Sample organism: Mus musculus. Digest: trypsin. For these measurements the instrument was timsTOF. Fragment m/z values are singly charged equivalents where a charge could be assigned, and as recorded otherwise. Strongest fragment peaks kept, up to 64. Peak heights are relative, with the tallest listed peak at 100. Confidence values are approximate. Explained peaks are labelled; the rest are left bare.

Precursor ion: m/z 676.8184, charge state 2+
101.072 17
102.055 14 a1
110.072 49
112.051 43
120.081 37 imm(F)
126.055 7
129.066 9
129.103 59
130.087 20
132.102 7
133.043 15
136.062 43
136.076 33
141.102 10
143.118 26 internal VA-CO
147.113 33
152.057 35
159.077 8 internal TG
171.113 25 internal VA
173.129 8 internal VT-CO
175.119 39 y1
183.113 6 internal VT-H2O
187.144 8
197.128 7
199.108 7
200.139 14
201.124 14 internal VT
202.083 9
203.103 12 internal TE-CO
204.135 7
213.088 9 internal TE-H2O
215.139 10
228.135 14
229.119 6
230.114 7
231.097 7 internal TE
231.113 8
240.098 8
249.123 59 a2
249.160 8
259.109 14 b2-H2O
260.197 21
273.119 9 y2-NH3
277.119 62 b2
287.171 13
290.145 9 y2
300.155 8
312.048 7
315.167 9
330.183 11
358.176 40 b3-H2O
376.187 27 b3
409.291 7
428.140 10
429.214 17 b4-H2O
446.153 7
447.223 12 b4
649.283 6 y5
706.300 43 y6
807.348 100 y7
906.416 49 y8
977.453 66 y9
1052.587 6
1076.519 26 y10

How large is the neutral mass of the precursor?
Applying (m/z − 1.00728) × 2 yields 1351.622 Da.

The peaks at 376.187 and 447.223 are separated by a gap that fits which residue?
Peak-to-peak difference 71.036; matches alanine (A), residue mass 71.037.

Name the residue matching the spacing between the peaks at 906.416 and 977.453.
The peaks are 71.037 apart, matching alanine (A) with residue mass 71.037.

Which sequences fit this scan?
EFVAVTGTEEDR (firm)

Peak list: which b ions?
b2, b3 and b4.

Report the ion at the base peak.
Peak m/z 807.348 -> y7: the last 7 residues (TGTEEDR), charge 1+.

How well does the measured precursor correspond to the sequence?
With a calculated m/z of 676.8201, the error comes to -2.5 ppm.